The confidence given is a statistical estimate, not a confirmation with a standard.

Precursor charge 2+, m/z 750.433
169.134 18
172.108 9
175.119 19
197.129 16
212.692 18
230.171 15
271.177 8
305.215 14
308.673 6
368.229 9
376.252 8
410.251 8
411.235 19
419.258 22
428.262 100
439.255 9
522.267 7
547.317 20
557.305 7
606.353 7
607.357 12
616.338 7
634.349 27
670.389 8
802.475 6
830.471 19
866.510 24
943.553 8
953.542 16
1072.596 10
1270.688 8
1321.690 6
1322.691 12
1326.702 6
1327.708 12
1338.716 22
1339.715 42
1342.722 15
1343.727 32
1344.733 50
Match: (tmtpro)-NQSPVLEPVGR
Confidence in the match: 0.99
Chemical formula: C59[13C]7H111N17[15N]2O20
Explained intensity: 57%
Bonds covered: 7 of 10
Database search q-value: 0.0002
Species: Rattus norvegicus
Assignments:
- 169.13: internal PV-CO
- 175.12: y1
- 197.13: internal PV
- 305.22: tag ion
- 410.25: y4-H2O
- 411.24: y4-NH3
- 419.26: b1
- 428.26: y4
- 439.26: internal PVLE
- 547.32: b2
- 557.31: y5
- 606.35: a3
- 616.34: b3-H2O
- 634.35: b3
- 670.39: y6
- 802.48: a5
- 830.47: b5
- 866.51: y8
- 943.55: b6
- 953.54: y9
- 1072.60: b7

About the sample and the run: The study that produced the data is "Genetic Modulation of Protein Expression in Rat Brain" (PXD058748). The sample was obtained from Rattus norvegicus. Proteins were subjected to digestion with trypsin. Instrument = Orbitrap Fusion; fragmentation = HCD.